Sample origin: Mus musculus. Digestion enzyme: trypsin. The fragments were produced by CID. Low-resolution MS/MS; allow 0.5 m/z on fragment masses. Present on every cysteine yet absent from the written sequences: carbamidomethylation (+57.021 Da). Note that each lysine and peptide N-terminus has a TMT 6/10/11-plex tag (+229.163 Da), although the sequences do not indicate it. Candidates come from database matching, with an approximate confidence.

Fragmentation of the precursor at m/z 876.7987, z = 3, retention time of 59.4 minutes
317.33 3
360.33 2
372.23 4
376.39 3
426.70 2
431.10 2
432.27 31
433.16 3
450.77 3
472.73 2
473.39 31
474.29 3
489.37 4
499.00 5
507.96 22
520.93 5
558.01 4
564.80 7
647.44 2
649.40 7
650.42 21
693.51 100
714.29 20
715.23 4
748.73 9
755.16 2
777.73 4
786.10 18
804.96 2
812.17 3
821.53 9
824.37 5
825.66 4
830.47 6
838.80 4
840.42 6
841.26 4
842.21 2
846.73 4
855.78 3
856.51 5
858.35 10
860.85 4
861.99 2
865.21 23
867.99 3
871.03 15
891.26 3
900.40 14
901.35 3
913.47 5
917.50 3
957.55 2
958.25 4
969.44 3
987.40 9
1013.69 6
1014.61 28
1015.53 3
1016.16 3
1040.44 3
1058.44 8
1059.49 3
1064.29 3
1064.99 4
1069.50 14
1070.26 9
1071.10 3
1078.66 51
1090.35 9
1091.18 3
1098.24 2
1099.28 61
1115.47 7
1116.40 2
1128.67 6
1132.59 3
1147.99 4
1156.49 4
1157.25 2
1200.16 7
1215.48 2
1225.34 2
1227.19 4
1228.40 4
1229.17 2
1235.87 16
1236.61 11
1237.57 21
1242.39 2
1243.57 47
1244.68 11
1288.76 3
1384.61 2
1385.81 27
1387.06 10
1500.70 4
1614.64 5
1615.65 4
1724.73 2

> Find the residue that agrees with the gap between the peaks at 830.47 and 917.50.
Difference 87.03, in line with serine (S) (residue mass 87.03).

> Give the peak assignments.
376.39 y1+, 473.39 y2+, 830.47 y3+, 917.50 y4+, 1014.61 y5+, 507.96 y5++, 1128.67 y6+, 564.80 y6++, 1288.76 y7+, 1385.81 y8+, 693.51 y8++, 786.10 y10++, 821.53 y11++, 865.21 y12++, 1099.28 y16++, 1156.49 y17++, 432.27 b2+, 489.37 b3+, 900.40 b6+, 987.40 b7+, 1058.44 b8+, 1115.47 b9+, 1243.57 b10+, 1500.70 b12+, 1614.64 b13+, 1078.66 b16++, 969.44 b7-H2O+, 1040.44 b8-H2O+, 1069.50 b16-H2O++, 714.29 b5+ or y15+++, 748.73 y9-H2O++ or y9-NH3++, 871.03 p-H2O+++, 433.16 b2+ isotope, 474.29 y2+ isotope, 901.35 b6+ isotope, 1015.53 y5+ isotope, 1059.49 b8+ isotope, 1116.40 b9+ isotope, 1244.68 b10+ isotope, 1615.65 b13+ isotope

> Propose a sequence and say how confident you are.
SDGPQWSAGQPCNPSKPK, probability 99%

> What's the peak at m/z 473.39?
The peak at m/z 473.39 is assigned to y2+, which represents the last 2 residues (PK), charge 1+.